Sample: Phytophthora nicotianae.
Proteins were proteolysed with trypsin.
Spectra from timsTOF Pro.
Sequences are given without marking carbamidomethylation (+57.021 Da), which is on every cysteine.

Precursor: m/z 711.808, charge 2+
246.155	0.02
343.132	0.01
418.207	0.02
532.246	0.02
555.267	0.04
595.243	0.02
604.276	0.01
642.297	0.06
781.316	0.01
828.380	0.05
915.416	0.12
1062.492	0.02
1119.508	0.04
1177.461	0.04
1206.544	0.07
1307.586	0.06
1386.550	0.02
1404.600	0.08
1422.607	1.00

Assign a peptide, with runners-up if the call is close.
DTSGFSWSHGDAR (prob. 99%)

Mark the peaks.
246.16  y2
418.21  y4
555.27  y5
642.30  y6
828.38  y7
915.42  y8
1062.49  y9
1119.51  y10
1206.54  y11
1307.59  y12
595.24  b6
781.32  b7
1177.46  b11
343.13  b4-H2O
1422.61  precursor

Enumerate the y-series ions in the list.
y2, y4, y5, y6, y7, y8, y9, y10, y11 and y12.

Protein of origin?
Cytochrome b561 domain-containing protein (L914_01778, W2P3W1), residues 42 to 54 (shared; other genes: 3).

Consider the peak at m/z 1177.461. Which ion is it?
What appears at m/z 1177.461 is b11, namely the first 11 residues (DTSGFSWSHGD), charge 1+.